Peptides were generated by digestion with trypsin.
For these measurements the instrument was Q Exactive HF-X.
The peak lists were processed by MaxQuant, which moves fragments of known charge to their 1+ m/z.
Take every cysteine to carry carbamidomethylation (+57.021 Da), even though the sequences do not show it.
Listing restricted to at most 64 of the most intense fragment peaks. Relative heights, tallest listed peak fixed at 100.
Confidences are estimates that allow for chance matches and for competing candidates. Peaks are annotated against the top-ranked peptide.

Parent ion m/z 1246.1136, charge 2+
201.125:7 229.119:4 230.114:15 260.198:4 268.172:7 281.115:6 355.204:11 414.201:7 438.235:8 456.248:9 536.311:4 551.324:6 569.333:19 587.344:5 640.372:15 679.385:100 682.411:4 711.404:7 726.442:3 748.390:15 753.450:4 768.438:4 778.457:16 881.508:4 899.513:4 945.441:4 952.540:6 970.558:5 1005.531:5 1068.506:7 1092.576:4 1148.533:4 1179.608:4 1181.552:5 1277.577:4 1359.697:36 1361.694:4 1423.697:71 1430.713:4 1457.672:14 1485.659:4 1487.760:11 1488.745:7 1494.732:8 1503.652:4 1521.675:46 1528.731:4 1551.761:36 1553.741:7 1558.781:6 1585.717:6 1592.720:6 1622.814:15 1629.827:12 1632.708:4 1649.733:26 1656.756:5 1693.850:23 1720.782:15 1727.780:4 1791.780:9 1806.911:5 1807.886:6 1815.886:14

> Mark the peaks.
b2 201.125
y2 268.172
y3 355.204
b5-H2O 456.248
b6-H2O 569.333
b6 587.344
y6 679.385
b7-H2O 682.411
b8-H2O 753.450
y7 778.457
b10-H2O 881.508
b10 899.513
y8 945.441
b11-H2O 952.540
b11 970.558
y10-H3PO4 1005.531
y11-H3PO4 1092.576
y12-H3PO4 1179.608
y12 1277.577
y14-H3PO4 1423.697
y14-CH4SO 1457.672
y15-H3PO4 1494.732
y14-H2O 1503.652
y14 1521.675
y16-H3PO4 1551.761
y15 1592.720
y17-H3PO4 1622.814
y16-NH3 1632.708
y16 1649.733
y18-H3PO4 1693.850
y17 1720.782
y18 1791.780
y19-H3PO4 1806.911

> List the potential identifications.
1. LSVSSLLAAGAPM(ox)SSSAS(ph)VPNLSSR(+6) [0.90]
2. LSVSSLLAAGAPM(ox)SSS(ph)ASVPNLSSR(+6) [0.10]
The doubt is over which residue is modified.

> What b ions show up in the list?
b2, b6, b10 and b11.

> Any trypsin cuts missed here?
No site was missed.

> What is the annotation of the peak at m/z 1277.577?
At m/z 1277.577 the ion is y12, which denotes the last 12 residues (SSSASVPNLSSR), charge 1+.